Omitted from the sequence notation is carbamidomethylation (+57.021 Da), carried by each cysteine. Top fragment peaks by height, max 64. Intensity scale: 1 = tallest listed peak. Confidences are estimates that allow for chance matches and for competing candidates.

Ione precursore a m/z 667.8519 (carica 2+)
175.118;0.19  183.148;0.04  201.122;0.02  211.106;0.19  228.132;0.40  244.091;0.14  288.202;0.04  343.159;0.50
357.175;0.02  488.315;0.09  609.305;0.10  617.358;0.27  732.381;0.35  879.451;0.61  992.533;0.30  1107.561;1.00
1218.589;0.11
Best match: VQDLFDESILR, uncertain; VQDIFDESILR, uncertain
Precursor neutral mass: 1333.689 Da
Matched peaks (first sequence):
175.118;0.19 [y1]  183.148;0.04 [unknown]  201.122;0.02 [int SI]  211.106;0.19 [b2-NH3]  228.132;0.40 [b2]  244.091;0.14 [int QD]  288.202;0.04 [y2]  343.159;0.50 [b3]
357.175;0.02 [int QDL]  488.315;0.09 [y4]  609.305;0.10 [y10-H2O(2+)]  617.358;0.27 [y5]  732.381;0.35 [y6]  879.451;0.61 [y7]  992.533;0.30 [y8]  1107.561;1.00 [y9]
1218.589;0.11 [y10-NH3]

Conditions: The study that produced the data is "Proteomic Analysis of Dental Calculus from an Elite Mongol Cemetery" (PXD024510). Shotgun palaeoproteomics of ancient human dental calculus from Mongol-era elite individuals in permafrost burials was used to detect dietary proteins, especially milk proteins from yak, horse, cattle and sheep/goat. Calculus from 11 adult individuals was analysed, one run per individual, with no experimental groups. Experimental condition: organism: Homo sapiens; material: dental calculus (archaeological); extract: SP3 protein extraction, trypsin digest. Protein digestion was performed with trypsin.